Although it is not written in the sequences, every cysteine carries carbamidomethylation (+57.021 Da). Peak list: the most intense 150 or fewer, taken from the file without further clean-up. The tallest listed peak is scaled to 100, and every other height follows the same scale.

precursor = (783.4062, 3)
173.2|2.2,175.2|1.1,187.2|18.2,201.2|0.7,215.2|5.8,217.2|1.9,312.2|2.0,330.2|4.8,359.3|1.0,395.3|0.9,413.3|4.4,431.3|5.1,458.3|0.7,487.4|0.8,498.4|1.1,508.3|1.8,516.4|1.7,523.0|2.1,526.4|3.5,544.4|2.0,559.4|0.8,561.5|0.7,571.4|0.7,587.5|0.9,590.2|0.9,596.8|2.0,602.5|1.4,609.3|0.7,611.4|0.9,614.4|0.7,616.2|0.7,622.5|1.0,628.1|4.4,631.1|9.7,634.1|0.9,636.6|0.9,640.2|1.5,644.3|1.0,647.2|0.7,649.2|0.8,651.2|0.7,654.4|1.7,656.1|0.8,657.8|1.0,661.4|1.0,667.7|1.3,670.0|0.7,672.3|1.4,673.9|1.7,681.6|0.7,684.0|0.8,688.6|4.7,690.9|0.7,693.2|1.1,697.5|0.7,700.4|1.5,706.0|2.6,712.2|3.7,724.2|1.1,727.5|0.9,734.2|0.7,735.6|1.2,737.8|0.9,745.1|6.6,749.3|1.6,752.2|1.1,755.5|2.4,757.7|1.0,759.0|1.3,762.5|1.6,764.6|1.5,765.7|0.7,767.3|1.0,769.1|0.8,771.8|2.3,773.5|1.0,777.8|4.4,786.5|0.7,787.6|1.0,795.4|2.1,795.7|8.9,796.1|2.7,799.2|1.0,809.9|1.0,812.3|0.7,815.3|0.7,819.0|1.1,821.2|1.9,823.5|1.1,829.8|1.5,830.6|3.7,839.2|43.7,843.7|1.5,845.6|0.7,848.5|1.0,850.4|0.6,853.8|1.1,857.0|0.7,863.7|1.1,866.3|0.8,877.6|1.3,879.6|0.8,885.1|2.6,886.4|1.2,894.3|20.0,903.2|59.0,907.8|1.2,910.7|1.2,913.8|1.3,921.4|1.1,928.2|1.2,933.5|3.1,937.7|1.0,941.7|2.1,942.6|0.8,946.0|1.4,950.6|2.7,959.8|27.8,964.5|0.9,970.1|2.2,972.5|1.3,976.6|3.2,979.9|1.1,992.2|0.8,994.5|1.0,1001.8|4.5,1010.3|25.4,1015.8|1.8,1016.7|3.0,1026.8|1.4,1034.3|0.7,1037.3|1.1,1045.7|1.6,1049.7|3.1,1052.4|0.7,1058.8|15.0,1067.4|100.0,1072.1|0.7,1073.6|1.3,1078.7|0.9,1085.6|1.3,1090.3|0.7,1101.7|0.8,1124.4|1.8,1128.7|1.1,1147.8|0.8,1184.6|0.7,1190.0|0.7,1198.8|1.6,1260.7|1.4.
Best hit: TIDTLQSTLDSEAKSRNEAIR 99%
Theoretical neutral mass: 2347.1979 Da | Matched intensity: 69% | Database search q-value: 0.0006 | Protein match: Myosin-15 isoform X1 (MYH15, A0ABM5FX89) | Location: 1593-1613 | Species: Pogona vitticeps
Identified fragments: 523.0 [y9++], 631.1 [y11++ +SE], 745.1 [y13++ +LD], 795.7 [y14++ +T], 839.2 [y15++ +S], 903.2 [y16++ +Q], 959.8 [y17++ +L], 1010.3 [y18++ +T], 1067.4 [y19++ +D], 712.2 [y19+++], 215.2 [b2 +TI], 330.2 [b3 +D], 431.3 [b4 +T], 544.4 [b5 +L], 894.3 [y16-H2O++], 950.6 [y17-H2O++], 1058.8 [y19-H2O++], 413.3 [b4-H2O], 526.4 [b5-H2O], 187.2 [a2], 777.8 [precursor-H2O+++]

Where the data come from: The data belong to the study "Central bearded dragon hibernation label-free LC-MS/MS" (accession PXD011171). Biological source: Pogona vitticeps. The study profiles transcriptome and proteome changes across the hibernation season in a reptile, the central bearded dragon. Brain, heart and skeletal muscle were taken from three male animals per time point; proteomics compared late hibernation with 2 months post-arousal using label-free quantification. For digestion, trypsin was used. Analysis was carried out on Orbitrap Fusion Lumos. The fragment scans are low resolution (about ±0.5 m/z).